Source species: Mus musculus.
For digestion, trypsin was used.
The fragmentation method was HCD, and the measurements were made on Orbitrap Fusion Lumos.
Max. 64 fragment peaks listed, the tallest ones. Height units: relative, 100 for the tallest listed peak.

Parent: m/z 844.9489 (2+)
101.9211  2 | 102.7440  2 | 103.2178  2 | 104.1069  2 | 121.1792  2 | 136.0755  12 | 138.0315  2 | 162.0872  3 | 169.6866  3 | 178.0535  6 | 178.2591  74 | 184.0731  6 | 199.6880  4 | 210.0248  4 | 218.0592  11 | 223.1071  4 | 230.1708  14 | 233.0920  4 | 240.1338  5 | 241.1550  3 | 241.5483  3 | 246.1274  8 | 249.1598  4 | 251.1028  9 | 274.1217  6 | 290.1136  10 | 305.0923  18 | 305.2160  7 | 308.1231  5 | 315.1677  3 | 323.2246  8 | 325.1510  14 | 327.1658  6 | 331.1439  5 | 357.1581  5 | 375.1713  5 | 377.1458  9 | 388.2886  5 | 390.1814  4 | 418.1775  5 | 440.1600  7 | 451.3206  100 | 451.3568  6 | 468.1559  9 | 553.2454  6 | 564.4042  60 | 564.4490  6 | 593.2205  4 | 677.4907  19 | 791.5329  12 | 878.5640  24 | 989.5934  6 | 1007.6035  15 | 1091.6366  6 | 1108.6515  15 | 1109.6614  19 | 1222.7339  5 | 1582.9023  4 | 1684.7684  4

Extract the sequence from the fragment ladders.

The precursor ion at m/z 844.9489 carries charge 2+, so its neutral mass is 1687.883 Da.

Beginning at water plus a proton (19.018), read the y ions from the C-terminus:
y1 451.3206: +432.3028 = K(+304.21)
y2 564.4042: +113.0836 = L/I
y3 677.4907: +113.0865 = L/I
y4 791.5329: +114.0422 = N
y5 878.5640: +87.0311 = S
y6 1007.6035: +129.0395 = E
y7 1108.6515: +101.0480 = T
What is left from the last y ion to MH+: 580.24 = a stretch that the mass alone does not identify

b series, N-terminal end first, starting from the mass of a proton (1.007):
b2 251.1028: +250.0955 = a gap consistent with S + Y
b3 308.1231: +57.0203 = G
b4 468.1559: +160.0328 = C(+57.02)

Given the precursor mass, the b ion at 468.1559 and the y ion at 1108.6515 break bonds that are 113.09 apart: L/I

Result: [gap 250.0955]GC(cam)LTESNLLK(tmtpro), incomplete where a mass is shown. Each L may be isoleucine.

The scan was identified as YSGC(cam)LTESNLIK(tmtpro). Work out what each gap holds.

Gap 250.0955 -> YS (250.095)
The peptide's calculated mass is 1687.878 Da.

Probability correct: 99%
Ions assigned: Y immonium 136.0755 | internal-GC(cam) 218.0592 | a2 223.1071 | b2-H2O 233.0920 | internal-C(cam)L-CO 246.1274 | b2 251.1028 | internal-C(cam)L 274.1217 | b3-H2O 290.1136 | internal-SGC(cam) 305.0923 | tag ion 305.2160 | b3 308.1231 | internal-SNL 315.1677 | internal-GC(cam)L 331.1439 | internal-C(cam)LT-H2O 357.1581 | internal-C(cam)LT 375.1713 | internal-SGC(cam)L 418.1775 | a4 440.1600 | y1 451.3206 | b4 468.1559 | y2 564.4042 | y3 677.4907 | y4 791.5329 | y5 878.5640 | y6-H2O 989.5934 | y6 1007.6035 | y7-NH3 1091.6366 | y7 1108.6515 | y7 13C 1109.6614